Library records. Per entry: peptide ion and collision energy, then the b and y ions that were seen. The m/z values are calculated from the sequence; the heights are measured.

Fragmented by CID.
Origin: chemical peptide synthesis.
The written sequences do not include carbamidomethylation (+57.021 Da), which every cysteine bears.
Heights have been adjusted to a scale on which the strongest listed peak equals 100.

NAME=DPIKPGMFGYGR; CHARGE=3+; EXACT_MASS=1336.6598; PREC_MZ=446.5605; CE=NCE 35
m/z  相対強度  帰属
175.12  1  y1
198.11  1  y3^2
213.09  7  b2
226.62  4  y4^2
227.64  1  b4^2
232.14  7  y2
276.16  1  b5^2
300.15  35  y5^2
326.17  9  b3
365.67  1  y6^2
370.19  10  b7^2
394.18  1  y7^2
395.20  17  y3
443.73  1  b8^2
452.23  55  y4
454.27  3  b4
472.24  6  b9^2
506.76  47  y9^2
551.32  1  b5
553.77  3  b10^2
563.30  100  y10^2
582.28  1  b11^2
599.29  25  y5
608.34  2  b6
611.82  4  y11^2
730.33  2  y6
739.38  25  b7
787.36  1  y7
884.41  7  y8
886.45  3  b8
943.47  1  b9

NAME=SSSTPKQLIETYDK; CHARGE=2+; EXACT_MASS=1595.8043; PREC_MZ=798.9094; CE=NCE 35
m/z  相対強度  帰属
262.10  13  b3
262.14  13  y2
363.15  2  b4
415.22  1  b8^2
425.20  18  y3
441.23  1  y7^2
460.20  1  b5
505.26  2  y8^2
526.25  63  y4
536.29  3  b10^2
569.31  9  y9^2
588.30  4  b6
617.84  73  y10^2
655.29  43  y5
668.34  15  b12^2
668.36  15  y11^2
711.88  23  y12^2
716.36  20  b7
725.86  5  b13^2
755.39  15  y13^2
768.38  46  y6
829.44  16  b8
881.46  37  y7
942.53  29  b9
1009.52  46  y8
1071.57  35  b10
1137.61  12  y9
1172.62  15  b11
1234.67  100  y10
1335.68  18  b12
1335.72  18  y11
1422.75  5  y12
1450.71  29  b13

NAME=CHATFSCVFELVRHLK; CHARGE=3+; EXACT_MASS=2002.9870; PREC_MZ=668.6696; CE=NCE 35
m/z  相対強度  帰属
199.13  1  y3^2
260.20  2  y2
277.18  1  y4^2
298.10  16  b2
369.13  7  b3
383.26  3  y6^2
397.26  3  y3
432.66  1  b7^2
447.78  1  y7^2
470.18  2  b4
482.19  1  b8^2
521.31  3  y8^2
553.36  8  y4
570.85  4  y9^2
617.25  3  b5
620.25  11  b10^2
652.43  9  y5
694.38  10  y11^2
704.28  1  b6
765.51  4  y6
767.91  11  y12^2
804.38  6  b13^2
818.44  43  y13^2
853.96  100  y14^2
864.31  6  b7
872.91  7  b14^2
894.55  5  y7
922.49  1  y15^2
929.45  11  b15^2
963.38  4  b8
1041.62  3  y8
1110.45  1  b9
1140.69  1  y9
1239.49  1  b10
1300.72  1  y10
1387.75  1  y11
1451.64  1  b12

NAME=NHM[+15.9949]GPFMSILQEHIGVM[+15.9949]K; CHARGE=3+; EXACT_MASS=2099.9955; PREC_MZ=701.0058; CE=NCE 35
m/z  相対強度  帰属
252.11  69  b2
277.11  5  b5^2
282.16  5  y5^2
294.15  23  y2
350.65  9  b6^2
350.69  9  y6^2
393.22  10  y3
399.14  23  b3
415.22  17  y7^2
416.17  10  b7^2
450.24  99  y4
456.17  14  b4
459.68  13  b8^2
479.24  12  y8^2
535.79  43  y9^2
553.22  16  b5
563.32  100  y5
572.77  35  b10^2
592.33  28  y10^2
635.84  35  y11^2
701.32  2  b12^2
701.37  2  y12^2
769.85  85  b13^2
774.90  13  y13^2
823.43  77  y14^2
829.42  74  y7
831.33  39  b7
854.90  23  b15^2
904.43  73  b16^2
918.36  28  b8
957.48  81  y8
977.95  36  b17^2
1031.44  32  b9
1070.57  50  y9
1144.53  13  b10
1183.65  11  y10
1270.68  10  y11
1272.59  10  b11
1401.63  9  b12
1401.72  9  y12
1548.79  2  y13

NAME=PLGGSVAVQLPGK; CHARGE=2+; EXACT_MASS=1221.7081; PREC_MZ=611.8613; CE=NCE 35
m/z  相対強度  帰属
204.13  3  y2
211.14  11  b2
268.17  4  b3
301.19  54  y3
325.19  7  b4
412.22  10  b5
414.27  21  y4
506.79  1  y11^2
511.29  12  b6
542.33  19  y5
563.33  3  y12^2
582.32  13  b7
641.40  26  y6
681.39  12  b8
712.44  57  y7
809.45  15  b9
811.50  23  y8
898.54  10  y9
922.54  43  b10
955.56  10  y10
1012.58  100  y11
1019.59  3  b11
1076.61  1  b12
1125.66  8  y12

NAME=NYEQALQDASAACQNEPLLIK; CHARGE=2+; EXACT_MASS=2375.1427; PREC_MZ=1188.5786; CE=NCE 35
m/z  相対強度  帰属
373.28  6  y3
407.16  3  b3
486.36  2  y4
535.21  4  b4
583.42  61  y5
593.32  2  y10^2
606.25  12  b5
628.84  2  y11^2
672.35  2  y12^2
707.87  1  y13^2
712.46  13  y6
719.34  17  b6
765.39  1  y14^2
826.50  20  y7
829.41  7  y15^2
847.39  15  b7
885.96  1  y16^2
921.47  2  y17^2
954.56  25  y8
962.42  16  b8
985.50  6  y18^2
1033.46  29  b9
1050.03  13  y19^2
1114.59  100  y9
1120.49  21  b10
1191.53  4  b11
1256.67  66  y11
1262.56  31  b12
1343.70  76  y12
1414.74  41  y13
1422.60  9  b13
1529.76  60  y14
1550.65  6  b14
1657.82  38  y15
1664.70  10  b15
1770.91  25  y16
1793.74  44  b16
1841.94  15  y17
1890.79  1  b17
1970.00  2  y18

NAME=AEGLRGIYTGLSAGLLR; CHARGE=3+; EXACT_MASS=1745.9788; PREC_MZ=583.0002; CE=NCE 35
m/z  相対強度  帰属
175.12  1  y1
201.09  2  b2
201.15  2  y3^2
258.11  1  b3
264.15  1  b5^2
265.18  1  y5^2
288.20  8  y2
292.66  1  b6^2
308.69  4  y6^2
349.20  2  b7^2
365.23  4  y7^2
371.19  1  b4
393.75  2  y8^2
401.29  11  y3
430.73  4  b8^2
444.27  7  y9^2
458.31  100  y4
481.26  14  b9^2
525.80  4  y10^2
527.29  2  b5
529.35  41  y5
584.32  1  b6
609.83  22  b12^2
610.85  23  y12^2
616.38  64  y6
645.35  27  b13^2
673.86  18  b14^2
688.90  1  y13^2
697.40  7  b7
729.46  9  y7
730.40  19  b15^2
745.45  1  y14^2
773.96  8  y15^2
786.48  18  y8
786.94  18  b16^2
838.48  1  y16^2
860.46  7  b8
887.53  4  y9
961.51  4  b9
1018.53  9  b10
1050.59  1  y10
1131.62  2  b11
1218.65  1  b12
1346.71  1  b14
1459.79  1  b15

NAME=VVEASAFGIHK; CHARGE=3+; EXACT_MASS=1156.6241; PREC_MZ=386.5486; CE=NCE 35
m/z  相対強度  帰属
147.11  1  y1
199.13  11  y3^2
199.14  11  b2
227.64  1  y4^2
284.17  1  y2
301.18  1  y5^2
328.19  1  b3
336.70  1  y6^2
380.21  1  y7^2
397.26  1  y3
399.22  1  b4
415.73  5  y8^2
454.28  1  y4
480.25  100  y9^2
486.26  1  b5
506.27  1  b10^2
529.79  15  y10^2
557.29  1  b6
601.35  1  y5
672.38  1  y6
704.36  1  b7
759.41  1  y7
761.38  1  b8
830.45  1  y8
959.49  1  y9

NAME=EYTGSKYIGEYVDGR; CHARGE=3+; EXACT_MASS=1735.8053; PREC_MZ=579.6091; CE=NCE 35
m/z  相対強度  帰属
175.12  1  y1
223.62  4  y4^2
232.14  23  y2
293.11  6  b2
305.15  37  y5^2
347.17  68  y3
369.67  6  y6^2
394.16  3  b3
398.19  33  y7^2
415.19  4  b7^2
446.24  100  y4
451.18  2  b4
454.73  11  y8^2
471.73  4  b8^2
500.24  4  b9^2
536.26  6  y9^2
538.21  4  b5
564.76  14  b10^2
600.31  26  y10^2
609.30  92  y5
643.82  18  y11^2
646.30  11  b11^2
666.31  1  b6
672.33  49  y12^2
695.83  3  b12^2
722.86  69  y13^2
738.34  15  y6
753.34  9  b13^2
781.85  1  b14^2
795.36  52  y7
804.39  2  y14^2
829.37  2  b7
908.45  2  y8
942.46  2  b8
999.48  1  b9
1071.51  1  y9
1128.52  2  b10
1199.61  1  y10
1291.58  1  b11

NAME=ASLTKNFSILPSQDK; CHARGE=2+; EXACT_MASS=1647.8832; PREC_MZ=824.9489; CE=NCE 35
m/z  相対強度  帰属
262.14  2  y2
272.16  1  b3
373.21  9  b4
390.20  2  y3
400.73  1  y7^2
425.23  1  b8^2
444.25  1  y8^2
477.23  5  y4
501.30  3  b5
538.31  1  b10^2
574.28  100  y5
615.35  8  b6
630.35  2  b12^2
638.85  8  y11^2
687.37  48  y6
689.37  12  y12^2
694.38  1  b13^2
745.91  12  y13^2
762.41  15  b7
789.43  8  y14^2
800.45  11  y7
849.45  3  b8
887.48  29  y8
962.53  24  b9
1034.55  24  y9
1075.61  57  b10
1148.59  56  y10
1172.67  3  b11
1259.70  3  b12
1276.69  10  y11
1377.74  4  y12
1387.76  3  b13
1490.82  1  y13
1502.78  9  b14